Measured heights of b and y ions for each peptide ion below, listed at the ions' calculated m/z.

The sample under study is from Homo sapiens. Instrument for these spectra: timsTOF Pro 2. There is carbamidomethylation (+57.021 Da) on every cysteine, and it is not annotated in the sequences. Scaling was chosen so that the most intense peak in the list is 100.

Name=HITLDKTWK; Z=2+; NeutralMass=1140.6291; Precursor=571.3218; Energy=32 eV
ProductMz,I(rel),ion
251.15,23,b2
434.24,62,y3
465.28,19,b4
562.33,40,y4
580.31,64,b5
677.36,53,y5
708.40,43,b6
790.45,45,y6
891.49,100,y7
1004.58,55,y8
END

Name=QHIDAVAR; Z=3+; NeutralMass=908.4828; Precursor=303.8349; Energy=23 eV
ProductMz,I(rel),ion
266.12,47,b2
283.14,66,b5++
345.22,57,y3
368.19,64,b7++
379.21,83,b3
391.22,100,y7++
END

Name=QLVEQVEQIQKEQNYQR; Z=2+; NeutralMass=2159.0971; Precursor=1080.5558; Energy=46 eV
ProductMz,I(rel),ion
303.18,69,y2
466.24,33,y3
580.28,56,y4
837.38,100,y6
965.48,64,y7
1067.57,26,b9
1093.54,67,y8
END

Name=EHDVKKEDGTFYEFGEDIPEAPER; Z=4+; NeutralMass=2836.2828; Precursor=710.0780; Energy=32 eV
ProductMz,I(rel),ion
349.68,62,y6++
382.14,61,b3
401.21,9,y3
472.25,34,y4
601.29,86,y5
609.30,18,b5
643.80,42,b11++
698.35,98,y6
789.86,30,b13++
863.39,31,b14++
926.46,19,y8
956.42,16,b16++
981.46,23,b8
1013.94,100,b17++
1055.50,16,y9
1070.48,24,b18++
1139.53,19,b10
1286.60,17,b11
1578.71,27,b13
END

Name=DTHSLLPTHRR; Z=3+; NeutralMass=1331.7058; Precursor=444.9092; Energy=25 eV
ProductMz,I(rel),ion
331.22,29,y2
354.14,60,b3
390.24,76,y6++
446.78,13,y7++
468.28,70,y3
490.29,83,y8++
554.26,35,b5
558.82,78,y9++
579.80,100,b10++
666.38,33,y5
979.58,68,y8
END

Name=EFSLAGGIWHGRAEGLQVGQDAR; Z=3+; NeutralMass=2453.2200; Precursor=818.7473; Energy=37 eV
ProductMz,I(rel),ion
277.12,44,b2
443.74,27,y8++
477.23,15,b4
546.26,47,y5
548.27,28,b5
747.38,23,y14++
756.37,36,b14++
773.39,100,y7
775.40,14,b8
886.47,6,y8
896.96,28,y16++
943.50,15,y9
983.50,53,b19++
1089.56,14,y21++
1098.54,23,b10
1155.56,16,b11
END

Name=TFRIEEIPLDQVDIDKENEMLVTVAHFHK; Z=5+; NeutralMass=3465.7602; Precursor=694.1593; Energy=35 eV
ProductMz,I(rel),ion
405.22,34,b3
526.31,41,y9++
568.30,36,y4
639.34,47,y5
647.35,91,b5
713.37,53,y12++
776.39,100,b6
839.45,77,y7
841.94,34,y14++
938.52,42,y8
1013.51,17,y17++
1051.60,20,y9
END

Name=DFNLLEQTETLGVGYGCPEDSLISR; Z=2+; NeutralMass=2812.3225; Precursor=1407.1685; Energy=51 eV
ProductMz,I(rel),ion
262.15,84,y2
375.24,43,y3
377.15,16,b3
488.32,85,y4
490.23,30,b4
575.35,27,y5
603.31,41,b5
732.36,13,b6
860.41,32,b7
916.47,13,y8
961.46,58,b8
1076.50,33,y9
1090.51,53,b9
1133.53,42,y10
1191.55,13,b10
1296.59,100,y11
1353.61,59,y12
1361.66,65,b12
1452.68,32,y13
1460.73,30,b13
1509.70,59,y14
1517.75,13,b14
1680.81,32,b15
END

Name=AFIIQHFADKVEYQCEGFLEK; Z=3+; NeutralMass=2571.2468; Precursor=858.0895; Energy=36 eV
ProductMz,I(rel),ion
332.20,80,b3
573.34,16,b5
586.32,100,b10++
635.85,17,b11++
700.37,84,b12++
710.40,17,b6
781.90,19,b13++
882.40,58,y7
1000.46,73,y16++
1010.46,20,y8
1043.53,16,b9
1092.51,69,b18++
1173.52,53,y9
END